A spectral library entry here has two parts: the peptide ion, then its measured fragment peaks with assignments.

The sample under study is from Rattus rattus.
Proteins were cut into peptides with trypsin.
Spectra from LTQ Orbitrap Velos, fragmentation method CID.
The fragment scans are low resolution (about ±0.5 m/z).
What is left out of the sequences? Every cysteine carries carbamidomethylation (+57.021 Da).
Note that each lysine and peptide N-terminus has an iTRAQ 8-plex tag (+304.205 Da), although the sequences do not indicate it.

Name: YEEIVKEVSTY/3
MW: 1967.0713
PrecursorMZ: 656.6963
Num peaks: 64
201.19 3
219.23 2
265.23 2 y2-H2O
283.25 6 y2
305.33 2
334.28 11
335.30 2
352.30 3 y3-H2O
370.30 6 y3
420.41 4
433.29 2
451.45 2
457.92 6
468.42 1 b1
469.68 6
470.43 2
500.78 12
501.52 1
524.53 2
533.99 17
544.40 2
556.82 4
562.42 6
563.20 5
584.84 5
590.68 7
597.42 2 b2
598.35 5 y5
599.30 2 y5 iso1
661.57 3
686.17 33 b6++
687.08 3
699.14 1
700.21 3
726.50 7 b3
727.50 2 b3 iso1
750.72 48 b7++
751.57 5
760.66 1
776.24 2
786.30 2
800.26 100 b8++
801.09 14
814.79 2
832.78 35
833.60 7
834.75 8 b9-H2O++
835.56 1
839.54 9 b4
840.50 3 b4 iso1
843.77 26 b9++
844.60 5
857.78 2
866.67 3
874.83 2
875.85 4
876.58 2
885.27 10 b10-H2O++
886.08 2
894.31 6 b10++
895.13 2
938.62 5 b5
939.59 2 b5 iso1
1030.65 3 y6
Chance of being right: 99%